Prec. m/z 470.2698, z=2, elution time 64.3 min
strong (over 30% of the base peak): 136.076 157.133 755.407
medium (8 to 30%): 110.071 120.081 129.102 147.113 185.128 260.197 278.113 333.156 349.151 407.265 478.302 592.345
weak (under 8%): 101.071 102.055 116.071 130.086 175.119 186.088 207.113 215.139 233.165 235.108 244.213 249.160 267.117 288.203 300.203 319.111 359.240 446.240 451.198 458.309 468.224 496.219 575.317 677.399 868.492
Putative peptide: ALYNAFLK
Estimated probability: 0.99
Monoisotopic mass: 938.5226 Da; Share of listed intensity explained: 78%; Backbone bonds with an ion: 7 of 7
Fragment ions: F immonium 120.081; y1-H2O 129.102; y1-NH3 130.086; Y immonium 136.076; y1 147.113; a2 157.133; b2 185.128; internal-NA 186.088; y2 260.197; internal-YN 278.113; internal-NAF 333.156; internal-YNA 349.151; y3 407.265; internal-NAFL 446.240; y4 478.302; internal-YNAF 496.219; y5-NH3 575.317; y5 592.345; y6 755.407; y7 868.492

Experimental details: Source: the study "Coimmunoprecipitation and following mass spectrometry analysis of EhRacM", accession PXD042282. Species: Entamoeba histolytica HM-1:IMSS. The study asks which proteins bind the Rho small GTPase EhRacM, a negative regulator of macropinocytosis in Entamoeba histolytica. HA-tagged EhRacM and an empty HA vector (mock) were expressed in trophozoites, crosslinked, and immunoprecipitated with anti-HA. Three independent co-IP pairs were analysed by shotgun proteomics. The sample: strain: HM-1:IMSS; material: trophozoites; genotype: HA-EhRacM overexpression; treatment: DSP crosslinking; medium: BIS medium; extract: anti-HA co-immunoprecipitation eluate. The digestion used trypsin. For these measurements the instrument was Orbitrap Fusion Lumos.